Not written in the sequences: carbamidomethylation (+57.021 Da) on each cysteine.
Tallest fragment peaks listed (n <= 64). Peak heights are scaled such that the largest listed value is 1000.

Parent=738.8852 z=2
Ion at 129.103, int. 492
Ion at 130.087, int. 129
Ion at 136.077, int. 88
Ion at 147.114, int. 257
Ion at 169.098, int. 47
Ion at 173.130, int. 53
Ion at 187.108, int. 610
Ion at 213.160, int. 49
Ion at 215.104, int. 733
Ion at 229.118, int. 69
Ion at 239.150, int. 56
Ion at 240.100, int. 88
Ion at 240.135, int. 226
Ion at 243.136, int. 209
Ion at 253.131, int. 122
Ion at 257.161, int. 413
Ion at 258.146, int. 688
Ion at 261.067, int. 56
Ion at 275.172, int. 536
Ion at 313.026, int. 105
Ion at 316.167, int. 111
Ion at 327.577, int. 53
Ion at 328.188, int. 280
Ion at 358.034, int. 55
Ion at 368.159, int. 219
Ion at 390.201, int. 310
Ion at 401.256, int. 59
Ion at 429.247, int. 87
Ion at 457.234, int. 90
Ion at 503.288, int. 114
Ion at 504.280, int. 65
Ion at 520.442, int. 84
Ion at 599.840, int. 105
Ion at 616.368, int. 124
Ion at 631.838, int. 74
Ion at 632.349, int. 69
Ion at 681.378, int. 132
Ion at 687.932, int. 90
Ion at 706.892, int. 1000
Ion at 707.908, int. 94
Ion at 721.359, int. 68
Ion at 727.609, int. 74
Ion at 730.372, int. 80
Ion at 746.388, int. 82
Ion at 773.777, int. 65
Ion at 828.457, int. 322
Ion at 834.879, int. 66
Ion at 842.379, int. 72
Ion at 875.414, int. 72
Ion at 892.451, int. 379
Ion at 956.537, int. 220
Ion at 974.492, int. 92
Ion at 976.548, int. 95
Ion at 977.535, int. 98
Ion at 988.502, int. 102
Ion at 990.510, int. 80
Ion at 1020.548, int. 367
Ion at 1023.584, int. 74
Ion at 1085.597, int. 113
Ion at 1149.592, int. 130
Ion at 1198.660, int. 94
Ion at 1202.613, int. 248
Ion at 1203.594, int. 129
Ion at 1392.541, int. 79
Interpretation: DVLEKM(ox)ELLDQK [99%]
Mods: oxidation on M6
Calculated monoisotopic mass: 1475.7541 Da
Precursor mass error: +1.2 ppm
Bond coverage: 10 of 11
Protein match: PRKCA-binding protein (PICK1, Q9NRD5)
Location: 314-325
Taxon: Homo sapiens
Neutral mass: 1475.756 Da
Residues whose order the peaks leave open: M6-E7
Identified fragments: 147.11 -> y1 | 275.17 -> y2 | 390.20 -> y3 | 503.29 -> y4 | 616.37 -> y5 | 892.45 -> y7 | 1020.55 -> y8 | 1149.59 -> y9 | 631.84 -> y10^2 | 681.38 -> y11^2 | 215.10 -> b2 | 328.19 -> b3 | 457.23 -> b4 | 974.49 -> b8 | 1202.61 -> b10 | 129.10 -> y1-18 | 130.09 -> y1-17 | 257.16 -> y2-18 | 258.15 -> y2-17 | 828.46 -> y7-64 | 875.41 -> y7-17 | 1085.60 -> y9-64 | 599.84 -> y10-64^2 | 1023.58 -> b9-64 | 187.11 -> a2 | 706.89 -> precursor-64^2 | 730.37 -> precursor-17^2 | 213.16 -> internal VL | 229.12 -> internal LD | 243.14 -> internal LE

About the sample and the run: Biological source: Homo sapiens. Digestion was done with trypsin. The technique used to fragment the peptides was HCD.